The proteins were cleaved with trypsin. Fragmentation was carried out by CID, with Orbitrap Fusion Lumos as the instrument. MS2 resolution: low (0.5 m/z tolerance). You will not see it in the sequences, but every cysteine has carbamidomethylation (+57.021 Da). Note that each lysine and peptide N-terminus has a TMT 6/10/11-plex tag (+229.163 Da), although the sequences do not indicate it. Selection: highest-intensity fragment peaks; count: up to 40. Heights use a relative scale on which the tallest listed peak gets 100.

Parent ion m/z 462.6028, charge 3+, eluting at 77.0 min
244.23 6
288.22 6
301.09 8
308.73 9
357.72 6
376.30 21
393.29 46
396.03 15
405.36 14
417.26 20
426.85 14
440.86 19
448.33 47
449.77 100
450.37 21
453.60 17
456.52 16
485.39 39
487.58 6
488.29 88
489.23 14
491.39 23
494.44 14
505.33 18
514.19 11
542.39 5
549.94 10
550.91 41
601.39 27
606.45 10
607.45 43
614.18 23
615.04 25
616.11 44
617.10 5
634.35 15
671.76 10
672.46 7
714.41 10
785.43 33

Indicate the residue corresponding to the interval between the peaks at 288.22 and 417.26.
The separation is 129.04, consistent with glutamate (E) at residue mass 129.04.

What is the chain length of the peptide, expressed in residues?
Its length is 12 residues.

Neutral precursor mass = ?
Evaluating 3 × (m/z − 1.00728) gives 1384.787 Da.

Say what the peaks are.
288.22: y(2) +IR | 417.26: y(3) +E | 488.29: y(4) +A | 601.39: y(5) +I | 301.09: y(5)^2 | 672.46: y(6) +A | 542.39: b(4) | 714.41: b(6) +GD | 357.72: b(6)^2 | 785.43: b(7) +A | 393.29: b(7)^2 | 449.77: b(8)^2 +I | 485.39: b(9)^2 +A | 549.94: b(10)^2 +E | 606.45: b(11)^2 +I | 440.86: b(8)-H2O^2 | 489.23: y(4) M+1

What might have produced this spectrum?
GLAAGDAIAEIR (99%)